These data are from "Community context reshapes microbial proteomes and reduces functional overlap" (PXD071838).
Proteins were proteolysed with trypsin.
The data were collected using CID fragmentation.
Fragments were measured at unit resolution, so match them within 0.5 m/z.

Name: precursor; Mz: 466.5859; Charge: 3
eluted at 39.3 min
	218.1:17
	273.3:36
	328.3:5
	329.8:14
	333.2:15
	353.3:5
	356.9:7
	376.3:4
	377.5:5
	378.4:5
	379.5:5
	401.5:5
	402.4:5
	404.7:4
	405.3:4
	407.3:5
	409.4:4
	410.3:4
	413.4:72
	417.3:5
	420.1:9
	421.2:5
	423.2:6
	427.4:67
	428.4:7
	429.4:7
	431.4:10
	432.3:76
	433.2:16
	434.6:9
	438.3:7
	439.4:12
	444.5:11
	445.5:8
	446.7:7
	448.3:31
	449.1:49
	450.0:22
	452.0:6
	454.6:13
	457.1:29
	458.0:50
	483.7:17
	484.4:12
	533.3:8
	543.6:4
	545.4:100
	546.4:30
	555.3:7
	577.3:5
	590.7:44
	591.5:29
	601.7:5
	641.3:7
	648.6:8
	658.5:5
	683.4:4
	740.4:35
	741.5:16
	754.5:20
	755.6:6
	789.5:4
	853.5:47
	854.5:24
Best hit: VPHGEYGIIVDAK
Est. probability: 0.99
Close rivals: none close
Modified residues: none
Chemical formula: C64H100N16O19
Calculated mass: 1396.7351 Da
Precursor mass error: +0.6 ppm
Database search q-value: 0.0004
Protein's organism: Butyrivibrio fibrisolvens
What each peak is:
| m/z | ion |
|---|---|
| 218.1 | y2 |
| 333.2 | y3 |
| 432.3 | y4 |
| 545.4 | y5 |
| 273.3 | y5^2 |
| 658.5 | y6 |
| 329.8 | y6^2 |
| 683.4 | b6 |
| 740.4 | b7 |
| 853.5 | b8 |
| 427.4 | b8^2 |
| 483.7 | b9^2 |
| 590.7 | b11^2 |
| 433.2 | y4 M+1 |
| 546.4 | y5 M+1 |
| 741.5 | b7 M+1 |
| 854.5 | b8 M+1 |